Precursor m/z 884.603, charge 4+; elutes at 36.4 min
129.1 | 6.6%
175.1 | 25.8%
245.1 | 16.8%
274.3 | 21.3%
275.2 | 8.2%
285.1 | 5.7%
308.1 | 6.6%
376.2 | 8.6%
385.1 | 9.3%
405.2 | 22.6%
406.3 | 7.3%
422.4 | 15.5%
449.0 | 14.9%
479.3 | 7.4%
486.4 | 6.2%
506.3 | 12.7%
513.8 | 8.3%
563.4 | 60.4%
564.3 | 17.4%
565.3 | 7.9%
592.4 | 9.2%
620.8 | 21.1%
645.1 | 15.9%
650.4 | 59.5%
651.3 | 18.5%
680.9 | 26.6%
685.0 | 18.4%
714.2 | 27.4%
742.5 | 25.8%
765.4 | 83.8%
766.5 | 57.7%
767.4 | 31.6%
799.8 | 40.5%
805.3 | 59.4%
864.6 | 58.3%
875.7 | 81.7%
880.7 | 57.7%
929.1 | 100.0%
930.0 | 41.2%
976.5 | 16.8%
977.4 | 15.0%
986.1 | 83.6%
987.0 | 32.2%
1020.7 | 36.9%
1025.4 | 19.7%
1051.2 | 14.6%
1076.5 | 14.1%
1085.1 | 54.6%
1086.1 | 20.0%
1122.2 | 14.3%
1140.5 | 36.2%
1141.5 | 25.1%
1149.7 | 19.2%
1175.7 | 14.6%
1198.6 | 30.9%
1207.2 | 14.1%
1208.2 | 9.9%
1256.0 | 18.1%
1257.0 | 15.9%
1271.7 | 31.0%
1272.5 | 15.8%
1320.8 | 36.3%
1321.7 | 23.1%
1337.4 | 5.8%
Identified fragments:
175.1: y1 +R
274.3: y2 +V
405.2: y3 +M
506.3: y4 +T
563.4: y5 +G
650.4: y6 +S
765.4: y7 +D
1025.4: y9 +EM
1140.5: y10 +D
285.1: b2 +RQ
620.8: b10(2+)
685.0: b11(2+) +Q
742.5: b12(2+) +D
864.6: b14(2+) +DE
929.1: b15(2+) +E
986.1: b16(2+) +N
1198.6: b19(2+) +S[Phospho]EE
1320.8: b21(2+) +DE
1020.7: b17-98(2+)
1149.7: b19-98(2+)
1207.2: b20-98(2+)
805.3: b20-98(3+)
1271.7: b21-98(2+)
1337.4: b22-98(2+)
129.1: a1
799.8: b13(2+) or b19(3+)
406.3: y3 13C
564.3: y5 13C
651.3: y6 13C
1141.5: y10 13C
Rank 1: RQEAQQREVDQDDEENS[Phospho]EEDEMDSGTMVR
Chance of being right: 95%
Could also be: none found
Molecular formula: C132H212N43O65PS2; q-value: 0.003; Taxon: Mus musculus; Precursor neutral mass: 3534.383 Da

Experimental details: In terms of species, the sample is from Mus musculus. Brain subcellular fractionation gave CHAPS-solubilised synaptic membranes; co-IP used anti-CTNND2 or IgG cross-linked to protein G magnetic beads; on-bead trypsin/LysC digestion; C18 StageTip desalting; LC-MS/MS on an Orbitrap Fusion. The sample: strain: Swiss; material: brain synaptic membrane fraction; time: postnatal day 15. The protein sample was treated with trypsin for digestion. Instrument used: Orbitrap Fusion. Fragmentation used: HCD. MS2 resolution: low (0.5 m/z tolerance).